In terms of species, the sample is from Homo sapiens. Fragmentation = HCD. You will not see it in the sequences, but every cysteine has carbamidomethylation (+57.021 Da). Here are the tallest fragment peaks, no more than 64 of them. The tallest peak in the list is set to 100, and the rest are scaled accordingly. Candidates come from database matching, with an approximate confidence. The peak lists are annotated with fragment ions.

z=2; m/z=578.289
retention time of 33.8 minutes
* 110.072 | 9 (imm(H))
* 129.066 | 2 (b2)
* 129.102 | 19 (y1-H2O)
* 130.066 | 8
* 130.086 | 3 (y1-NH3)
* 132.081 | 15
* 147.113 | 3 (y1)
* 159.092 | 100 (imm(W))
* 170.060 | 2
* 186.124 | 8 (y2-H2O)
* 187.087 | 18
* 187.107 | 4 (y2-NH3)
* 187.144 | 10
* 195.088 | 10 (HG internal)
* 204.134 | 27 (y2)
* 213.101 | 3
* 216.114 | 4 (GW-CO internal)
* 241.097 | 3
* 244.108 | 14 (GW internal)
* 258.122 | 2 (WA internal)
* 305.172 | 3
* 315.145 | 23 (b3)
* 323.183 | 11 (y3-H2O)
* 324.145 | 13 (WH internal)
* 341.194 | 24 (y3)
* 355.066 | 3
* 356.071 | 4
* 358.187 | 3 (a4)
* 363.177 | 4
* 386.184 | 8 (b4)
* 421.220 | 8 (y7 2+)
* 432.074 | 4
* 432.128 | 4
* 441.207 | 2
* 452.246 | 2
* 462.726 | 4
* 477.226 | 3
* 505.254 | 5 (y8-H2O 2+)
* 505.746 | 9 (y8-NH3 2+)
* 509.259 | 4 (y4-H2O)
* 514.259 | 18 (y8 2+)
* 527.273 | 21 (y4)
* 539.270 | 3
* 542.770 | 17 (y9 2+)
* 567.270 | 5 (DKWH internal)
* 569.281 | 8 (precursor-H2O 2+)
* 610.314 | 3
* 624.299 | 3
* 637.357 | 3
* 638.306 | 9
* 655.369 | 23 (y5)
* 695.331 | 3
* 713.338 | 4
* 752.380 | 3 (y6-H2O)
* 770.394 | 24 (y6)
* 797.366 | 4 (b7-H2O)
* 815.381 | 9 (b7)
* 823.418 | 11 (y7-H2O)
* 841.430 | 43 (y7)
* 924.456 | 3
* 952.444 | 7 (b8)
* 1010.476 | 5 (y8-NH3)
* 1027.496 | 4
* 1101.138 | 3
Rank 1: AGWADKWHGK, probability 0.99
PTMs: none
Molecular formula: C54H74N16O13
Matched intensity: 80%
Protein match: Aldehyde dehydrogenase X, mitochondrial (ALDH1B1, P30837)
Protein positions: 150-159
Protein's organism: Homo sapiens
Precursor neutral mass: 1154.563 Da